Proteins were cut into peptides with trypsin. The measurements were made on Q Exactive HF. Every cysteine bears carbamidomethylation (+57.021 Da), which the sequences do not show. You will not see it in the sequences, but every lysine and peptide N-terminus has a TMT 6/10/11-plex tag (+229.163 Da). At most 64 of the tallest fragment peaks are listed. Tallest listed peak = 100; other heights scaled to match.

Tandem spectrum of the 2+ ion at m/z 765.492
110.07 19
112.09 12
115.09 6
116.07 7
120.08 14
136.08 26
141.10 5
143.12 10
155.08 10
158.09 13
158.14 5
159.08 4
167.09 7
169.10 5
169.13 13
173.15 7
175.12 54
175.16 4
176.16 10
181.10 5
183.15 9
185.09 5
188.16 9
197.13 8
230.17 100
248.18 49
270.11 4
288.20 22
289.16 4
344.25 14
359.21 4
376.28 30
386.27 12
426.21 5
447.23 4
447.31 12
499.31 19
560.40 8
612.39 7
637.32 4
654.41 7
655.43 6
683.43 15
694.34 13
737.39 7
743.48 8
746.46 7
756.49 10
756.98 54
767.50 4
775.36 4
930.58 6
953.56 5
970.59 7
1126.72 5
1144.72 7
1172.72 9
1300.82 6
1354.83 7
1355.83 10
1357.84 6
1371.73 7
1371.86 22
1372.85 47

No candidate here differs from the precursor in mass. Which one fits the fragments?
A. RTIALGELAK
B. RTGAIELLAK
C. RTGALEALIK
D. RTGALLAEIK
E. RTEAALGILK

Answer: A
b and y ions matched: 8 for A, 6 for B, 3 for C, 3 for D and 3 for E.

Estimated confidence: high, 99%
Ion assignments:
y1 376.28
y2 447.31
y3 560.40
y5 746.46
y7 930.58
y9 1144.72
b1 386.27
b7 970.59
b4-NH3 654.41
b5-NH3 767.50
b7-NH3 953.56
p-H2O²⁺ 756.49
p-NH3²⁺ 756.98
R-NH3 immonium 112.09
intact tag 230.17